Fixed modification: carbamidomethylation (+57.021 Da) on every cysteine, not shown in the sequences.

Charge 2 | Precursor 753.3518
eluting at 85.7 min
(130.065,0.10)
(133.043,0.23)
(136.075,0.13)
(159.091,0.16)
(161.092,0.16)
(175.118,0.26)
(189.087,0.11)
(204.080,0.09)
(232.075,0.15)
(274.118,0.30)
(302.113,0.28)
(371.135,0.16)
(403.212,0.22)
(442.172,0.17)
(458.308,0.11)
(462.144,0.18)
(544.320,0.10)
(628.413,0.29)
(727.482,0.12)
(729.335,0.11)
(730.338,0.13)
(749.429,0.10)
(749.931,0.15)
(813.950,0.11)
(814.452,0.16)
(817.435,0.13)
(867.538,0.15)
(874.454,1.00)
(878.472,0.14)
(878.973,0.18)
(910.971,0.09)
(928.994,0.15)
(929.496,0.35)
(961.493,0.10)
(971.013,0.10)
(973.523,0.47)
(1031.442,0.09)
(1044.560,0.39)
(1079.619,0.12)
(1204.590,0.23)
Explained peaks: 874.45 y7 | 973.52 y8 | 1044.56 y9 | 274.12 a2 | 302.11 b2 | 175.12 y1 | 1204.59 y10 | 133.04 Imm-C(cam) | 462.14 b3 | 159.09 Imm-W | 232.08 internal CA | 817.44 y6 | 544.32 y4 | 204.08 internal CA-28
Rank 1: DWCAVGCIQQLR
Est. probability: 99%
Elemental formula: C63H100N20O19S2
Calculated monoisotopic mass: 1504.6915 Da
Mass error: -1.6 ppm
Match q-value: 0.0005
Stretches of unproven order: D1-W2, C7-I8, Q9-L11

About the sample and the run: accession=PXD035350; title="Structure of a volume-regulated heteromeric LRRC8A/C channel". Species listed for the study: Homo sapiens and Mus musculus. Enzyme: trypsin. Data were collected on Orbitrap Exploris 480.